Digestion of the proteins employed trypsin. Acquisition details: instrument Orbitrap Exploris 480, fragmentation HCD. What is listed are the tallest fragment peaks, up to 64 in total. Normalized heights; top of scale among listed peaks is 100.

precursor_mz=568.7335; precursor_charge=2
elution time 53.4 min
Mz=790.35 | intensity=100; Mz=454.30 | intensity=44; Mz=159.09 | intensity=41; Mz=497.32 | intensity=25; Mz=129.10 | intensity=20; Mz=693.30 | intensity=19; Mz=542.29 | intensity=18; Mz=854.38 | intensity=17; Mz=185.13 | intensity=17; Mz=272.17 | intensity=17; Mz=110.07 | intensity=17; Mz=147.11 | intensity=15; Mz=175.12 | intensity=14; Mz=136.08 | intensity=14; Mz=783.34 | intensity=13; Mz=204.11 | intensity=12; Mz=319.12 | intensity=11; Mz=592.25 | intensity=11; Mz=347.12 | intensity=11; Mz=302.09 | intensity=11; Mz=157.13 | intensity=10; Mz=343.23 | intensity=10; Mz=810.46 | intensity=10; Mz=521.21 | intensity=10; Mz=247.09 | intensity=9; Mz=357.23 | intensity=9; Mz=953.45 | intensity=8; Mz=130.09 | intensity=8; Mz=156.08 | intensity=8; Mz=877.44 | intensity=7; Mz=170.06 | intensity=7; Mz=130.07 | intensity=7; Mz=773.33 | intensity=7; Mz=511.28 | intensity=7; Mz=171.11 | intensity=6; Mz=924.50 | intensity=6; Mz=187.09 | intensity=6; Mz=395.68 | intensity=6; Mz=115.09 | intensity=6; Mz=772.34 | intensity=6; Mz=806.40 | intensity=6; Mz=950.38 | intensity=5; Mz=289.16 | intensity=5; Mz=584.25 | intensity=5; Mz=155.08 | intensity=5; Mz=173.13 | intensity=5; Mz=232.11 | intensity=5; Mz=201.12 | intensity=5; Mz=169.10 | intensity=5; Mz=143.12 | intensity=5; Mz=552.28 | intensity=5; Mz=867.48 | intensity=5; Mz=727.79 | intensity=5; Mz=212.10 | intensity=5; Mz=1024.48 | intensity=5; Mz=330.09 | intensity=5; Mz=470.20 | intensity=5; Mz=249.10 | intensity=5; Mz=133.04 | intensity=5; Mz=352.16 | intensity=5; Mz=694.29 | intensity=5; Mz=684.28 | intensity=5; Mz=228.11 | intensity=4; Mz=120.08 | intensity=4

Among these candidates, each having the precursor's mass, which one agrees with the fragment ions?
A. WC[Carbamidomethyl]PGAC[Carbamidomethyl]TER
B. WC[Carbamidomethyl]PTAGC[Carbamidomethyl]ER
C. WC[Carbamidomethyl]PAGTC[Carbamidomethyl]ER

B, namely WC[Carbamidomethyl]PTAGC[Carbamidomethyl]ER. The b and y ions that match come to 6 for A, 8 for B and 6 for C.

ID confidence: 99%
Fragment ions: 175.12 = y1; 521.21 = y4; 592.25 = y5; 693.30 = y6; 790.35 = y7; 395.68 = y7++; 950.38 = y8; 347.12 = b2; 772.34 = y7-H2O; 773.33 = y7-NH3; 319.12 = a2; 133.04 = imm C(cam); 159.09 = imm W
Probable co-eluting peptide: IAVAAQNC[Carbamidomethyl]YK (2+), giving 147.11 = y1; 185.13 = b2; 470.20 = y3; 584.25 = y4; 783.34 = y6; 854.38 = y7; 953.45 = y8; 1024.48 = y9